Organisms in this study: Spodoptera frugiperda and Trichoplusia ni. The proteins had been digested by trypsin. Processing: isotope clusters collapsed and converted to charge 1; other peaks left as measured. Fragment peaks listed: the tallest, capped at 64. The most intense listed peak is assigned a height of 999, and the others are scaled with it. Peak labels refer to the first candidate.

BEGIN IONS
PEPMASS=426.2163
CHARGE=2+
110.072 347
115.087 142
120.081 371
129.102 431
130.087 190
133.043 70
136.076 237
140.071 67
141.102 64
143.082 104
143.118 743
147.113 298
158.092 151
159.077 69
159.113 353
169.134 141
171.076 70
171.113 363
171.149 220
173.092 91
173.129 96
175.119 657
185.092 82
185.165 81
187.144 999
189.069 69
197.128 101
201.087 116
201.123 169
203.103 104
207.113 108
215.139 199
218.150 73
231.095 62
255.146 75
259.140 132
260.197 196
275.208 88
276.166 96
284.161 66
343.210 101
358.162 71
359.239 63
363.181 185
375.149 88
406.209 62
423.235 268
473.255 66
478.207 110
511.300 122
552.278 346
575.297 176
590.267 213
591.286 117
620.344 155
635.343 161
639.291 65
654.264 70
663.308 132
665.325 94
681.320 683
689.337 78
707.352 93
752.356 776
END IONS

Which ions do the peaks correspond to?
- y1 +R, 175.119
- y2 +T, 276.166
- y3 +F, 423.235
- y4 +E, 552.278
- y5 +E, 681.320
- y6 +A, 752.356
- b2 +VA, 171.113
- y1-NH3, 158.092
- y2-NH3, 259.140
- y3-NH3, 406.209
- y5-H2O, 663.308
- a2, 143.118
- Imm-F, 120.081

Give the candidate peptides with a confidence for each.
#1 VAEEFTR (confidence 99%)

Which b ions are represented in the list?
b2.